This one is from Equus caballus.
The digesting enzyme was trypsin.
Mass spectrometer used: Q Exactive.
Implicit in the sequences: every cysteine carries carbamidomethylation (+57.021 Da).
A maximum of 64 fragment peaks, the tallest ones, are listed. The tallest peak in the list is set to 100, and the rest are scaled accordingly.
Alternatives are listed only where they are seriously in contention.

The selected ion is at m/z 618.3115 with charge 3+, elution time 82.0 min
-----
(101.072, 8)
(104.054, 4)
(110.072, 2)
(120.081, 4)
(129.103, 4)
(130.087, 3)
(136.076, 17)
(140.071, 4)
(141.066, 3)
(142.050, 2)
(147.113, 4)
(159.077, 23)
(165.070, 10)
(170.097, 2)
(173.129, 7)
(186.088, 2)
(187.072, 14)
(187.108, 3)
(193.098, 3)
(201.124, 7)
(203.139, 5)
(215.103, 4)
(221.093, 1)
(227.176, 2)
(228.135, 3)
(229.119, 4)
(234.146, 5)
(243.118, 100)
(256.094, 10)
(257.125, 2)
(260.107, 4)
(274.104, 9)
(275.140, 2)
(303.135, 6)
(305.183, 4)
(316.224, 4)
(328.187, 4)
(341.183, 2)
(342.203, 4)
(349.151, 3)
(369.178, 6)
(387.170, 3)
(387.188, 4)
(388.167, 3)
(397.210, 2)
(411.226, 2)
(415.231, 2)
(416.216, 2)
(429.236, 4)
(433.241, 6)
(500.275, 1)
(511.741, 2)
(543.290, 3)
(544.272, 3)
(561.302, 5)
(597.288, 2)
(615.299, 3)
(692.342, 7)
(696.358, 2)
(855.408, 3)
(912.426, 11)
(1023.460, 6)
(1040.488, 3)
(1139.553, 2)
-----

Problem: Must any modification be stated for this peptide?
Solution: No modifications to list.

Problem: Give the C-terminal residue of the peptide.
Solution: Lysine, written K.

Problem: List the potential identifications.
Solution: DASLLDVVQGYMQQASK (very strong, 99%)

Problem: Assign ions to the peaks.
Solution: Q immonium 101.072, M immonium 104.054, y1-H2O 129.103, y1-NH3 130.087, Y immonium 136.076, y1 147.113, a2 159.077, int(SL-CO) 173.129, int(QG) 186.088, b2 187.072, int(DV-CO) 187.108, int(GY-CO) 193.098, int(SL) 201.124, int(DV) 215.103, int(GY) 221.093, int(LL) 227.176, int(VQ) 228.135, int(LD) 229.119, y2 234.146, b3-H2O 256.094, int(QQ) 257.125, int(MQ) 260.107, b3 274.104, y3 305.183, int(LDV) 328.187, int(LLD) 342.203, int(QGY) 349.151, b4-H2O 369.178, b4 387.188, int(MQQ) 388.167, y4-H2O 415.231, y4-NH3 416.216, int(SLLD) 429.236, y4 433.241, b5 500.275, y9-H2O^2 511.741, y5-H2O 543.290, y5-NH3 544.272, y5 561.302, b6-H2O 597.288, b6 615.299, y6 692.342, b7-H2O 696.358, y7 855.408, y8 912.426, y9-NH3 1023.460, y9 1040.488, y10 1139.553

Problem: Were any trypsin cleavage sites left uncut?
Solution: Zero.

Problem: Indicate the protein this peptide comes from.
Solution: Apolipoprotein C-III (APOC3, P0DN28), residues 23 to 39; it is shared, with other genes numbering 1.